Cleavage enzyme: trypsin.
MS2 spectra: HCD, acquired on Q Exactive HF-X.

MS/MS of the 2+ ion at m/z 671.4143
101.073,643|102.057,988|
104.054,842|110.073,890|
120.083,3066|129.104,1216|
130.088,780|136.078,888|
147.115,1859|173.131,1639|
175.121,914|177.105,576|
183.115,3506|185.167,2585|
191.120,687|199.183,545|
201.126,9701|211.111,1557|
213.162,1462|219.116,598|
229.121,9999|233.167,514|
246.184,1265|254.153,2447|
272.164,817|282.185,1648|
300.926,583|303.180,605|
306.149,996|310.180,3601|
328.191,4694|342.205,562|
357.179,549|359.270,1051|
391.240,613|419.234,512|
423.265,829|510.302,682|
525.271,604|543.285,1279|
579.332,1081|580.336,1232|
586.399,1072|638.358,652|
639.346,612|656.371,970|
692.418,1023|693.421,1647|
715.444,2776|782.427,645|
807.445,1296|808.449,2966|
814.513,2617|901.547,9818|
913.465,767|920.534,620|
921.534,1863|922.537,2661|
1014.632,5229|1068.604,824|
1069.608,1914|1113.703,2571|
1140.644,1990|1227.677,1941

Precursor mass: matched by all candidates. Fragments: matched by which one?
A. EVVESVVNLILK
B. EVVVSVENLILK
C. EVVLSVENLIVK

EVVLSVENLIVK, choice C. Number of matched b and y ions: 5 for A, 5 for B and 11 for C.

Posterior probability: 0.99
Identified fragments: 147.115 is y1; 246.184 is y2; 359.270 is y3; 586.399 is y5; 715.444 is y6; 814.513 is y7; 901.547 is y8; 1014.632 is y9; 1113.703 is y10; 229.121 is b2; 328.191 is b3; 129.104 is y1-H2O; 130.088 is y1-NH3; 211.111 is b2-H2O; 310.180 is b3-H2O; 423.265 is b4-H2O; 510.302 is b5-H2O; 102.057 is a1; 201.126 is a2; 185.167 is int(VL-CO); 213.162 is int(VL); 357.179 is int(ENL)
Further peaks fit a co-eluting peptide: ISAFLDIYIQR, 2+, precursor 669.88. Ions: 175.121 is y1; 272.164 is b3; 303.180 is y2; 419.234 is b4; 579.332 is y4; 692.418 is y5; 807.445 is y6; 920.534 is y7